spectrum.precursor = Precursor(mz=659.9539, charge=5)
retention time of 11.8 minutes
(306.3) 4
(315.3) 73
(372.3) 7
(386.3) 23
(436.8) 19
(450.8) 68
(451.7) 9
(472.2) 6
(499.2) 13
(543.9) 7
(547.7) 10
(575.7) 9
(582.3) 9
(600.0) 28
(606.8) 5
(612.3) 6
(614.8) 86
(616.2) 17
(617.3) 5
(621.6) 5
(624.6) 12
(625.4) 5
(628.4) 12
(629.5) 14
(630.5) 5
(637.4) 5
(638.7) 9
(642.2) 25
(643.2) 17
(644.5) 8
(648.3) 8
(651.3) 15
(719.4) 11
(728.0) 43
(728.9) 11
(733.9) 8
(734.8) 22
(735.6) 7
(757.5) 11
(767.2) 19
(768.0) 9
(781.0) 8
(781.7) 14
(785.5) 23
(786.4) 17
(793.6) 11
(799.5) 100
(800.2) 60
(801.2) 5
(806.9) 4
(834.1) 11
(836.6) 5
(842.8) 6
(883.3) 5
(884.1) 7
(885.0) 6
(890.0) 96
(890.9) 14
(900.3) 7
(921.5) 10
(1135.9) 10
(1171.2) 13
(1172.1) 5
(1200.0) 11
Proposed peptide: [+229.1629]-QRQEEPPPGPQRPDQSAAAAGPGDPK[+229.1629]R, 0.99
Modifications: a TMT 6/10/11-plex tag on the N-terminus and a TMT 6/10/11-plex tag on K26 | Calculated monoisotopic mass: 3294.7223 Da | Precursor mass error: +3.3 ppm | Intensity explained: 66% | Bonds covered: 12 of 26 | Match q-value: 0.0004 | Protein: Telomerase RNA component interacting RNase (TRIR, Q9BQ61) | Measured neutral mass: 3294.733 Da | Order taken from the database: Q1-Q3, P8-R12, Q15-A19, P22-D24, P25-R27
Identified fragments: y3 629.5, y3^2+ 315.3, y13^2+ 728.0, y14^2+ 785.5, y15^2+ 834.1, y20^3+ 734.8, y21^3+ 767.2, y22^3+ 799.5, b3 642.2, b4^2+ 386.3, b5^2+ 450.8, b6^2+ 499.2, b7^2+ 547.7, b14^2+ 921.5, b14^3+ 614.8, b19^2+ 1135.9, b19^3+ 757.5, b20^2+ 1171.2, b21^2+ 1200.0, b21^3+ 800.2, b24^3+ 890.0, y3 isotope 630.5

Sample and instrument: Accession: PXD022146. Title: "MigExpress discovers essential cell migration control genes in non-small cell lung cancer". This one is from Homo sapiens. Proteomes of 54 non-small cell lung cancer cell lines, classed by measured migration speed, were profiled to find genes whose expression differs between fast- and slow-migrating cells. Cell lines were multiplexed with TMT10plex together with a pooled reference, and each plex was fractionated before LC-MS. Recorded for this sample: material: cultured cells (cell lysate); medium: RPMI with 10% FBS. Peptides were generated by digestion with trypsin. Fragment spectra were generated by CID and measured on Orbitrap Fusion Lumos. Fragment masses are of low resolution, good to about 0.5 m/z.